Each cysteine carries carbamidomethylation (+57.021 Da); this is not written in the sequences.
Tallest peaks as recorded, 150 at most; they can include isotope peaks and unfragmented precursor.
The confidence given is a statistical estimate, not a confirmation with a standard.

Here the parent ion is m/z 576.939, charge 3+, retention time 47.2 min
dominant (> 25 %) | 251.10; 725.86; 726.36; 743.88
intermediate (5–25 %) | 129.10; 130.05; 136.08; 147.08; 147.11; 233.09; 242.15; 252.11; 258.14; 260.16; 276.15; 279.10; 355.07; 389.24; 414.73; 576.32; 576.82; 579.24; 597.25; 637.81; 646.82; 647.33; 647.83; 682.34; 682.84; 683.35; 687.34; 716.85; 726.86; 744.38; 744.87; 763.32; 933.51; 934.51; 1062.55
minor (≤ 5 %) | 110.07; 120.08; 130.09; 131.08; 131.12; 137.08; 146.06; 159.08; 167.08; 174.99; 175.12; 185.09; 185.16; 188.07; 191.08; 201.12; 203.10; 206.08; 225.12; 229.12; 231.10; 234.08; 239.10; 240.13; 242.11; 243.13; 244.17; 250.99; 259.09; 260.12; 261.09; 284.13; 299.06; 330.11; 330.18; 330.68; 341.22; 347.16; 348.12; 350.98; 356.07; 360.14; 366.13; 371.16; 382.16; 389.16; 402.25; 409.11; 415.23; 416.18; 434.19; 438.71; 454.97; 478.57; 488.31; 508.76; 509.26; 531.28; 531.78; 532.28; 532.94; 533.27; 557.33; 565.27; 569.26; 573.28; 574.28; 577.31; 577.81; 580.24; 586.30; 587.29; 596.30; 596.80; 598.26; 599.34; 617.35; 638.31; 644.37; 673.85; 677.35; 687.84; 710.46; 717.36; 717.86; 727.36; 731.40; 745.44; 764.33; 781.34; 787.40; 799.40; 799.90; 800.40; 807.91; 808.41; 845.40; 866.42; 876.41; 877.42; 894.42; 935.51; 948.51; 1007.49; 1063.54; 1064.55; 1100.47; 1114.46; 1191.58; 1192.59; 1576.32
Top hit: DYSATEEGMKEVLEK
Estimated confidence: high, 99%
Could also be: none
Elemental formula: C73H117N17O29S; Neutral mass: 1727.795 Da; Order taken from the database: D1-Y2, G8-M9
Peaks accounted for: [(129.10, "y1-H2O"), (130.09, "y1-NH3"), (131.08, "SA-CO internal"), (136.08, "imm Y"), (137.08, "imm Y isotope"), (147.11, "y1"), (159.08, "SA internal"), (201.12, "EV-CO internal"), (203.10, "TE-CO internal"), (225.12, "LE-H2O internal"), (229.12, "EV internal"), (231.10, "TE internal"), (242.11, "SAT-H2O internal"), (243.13, "LE internal"), (251.10, "a2"), (252.11, "a2 isotope"), (258.14, "y2-H2O"), (259.09, "EE internal"), (260.12, "SAT internal"), (261.09, "b2-H2O"), (276.15, "y2"), (279.10, "b2"), (348.12, "b3-H2O"), (360.14, "TEE internal"), (366.13, "b3"), (389.16, "SATE internal"), (389.24, "y3"), (488.31, "y4"), (531.78, "y9(2+)"), (587.29, "y10-H2O(2+)"), (596.30, "y10(2+)"), (596.80, "y10(2+) isotope"), (599.34, "y5-H2O"), (617.35, "y5"), (646.82, "y11(2+)"), (647.33, "y11(2+) isotope"), (647.83, "y11(2+) 2nd isotope"), (682.34, "y12(2+)"), (682.84, "y12(2+) isotope"), (683.35, "y12(2+) 2nd isotope"), (716.85, "y13-H2O(2+)"), (717.36, "y13-H2O(2+) isotope"), (717.86, "y13-H2O(2+) 2nd isotope"), (725.86, "y13(2+)"), (726.36, "y13(2+) isotope"), (726.86, "y13(2+) 2nd isotope"), (727.36, "y13(2+) 3rd isotope"), (745.44, "y6"), (933.51, "y8"), (934.51, "y8 isotope"), (935.51, "y8 2nd isotope"), (1062.55, "y9"), (1191.58, "y10"), (1192.59, "y10 isotope")]

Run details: The sample material stems from Homo sapiens. Fragmented using HCD.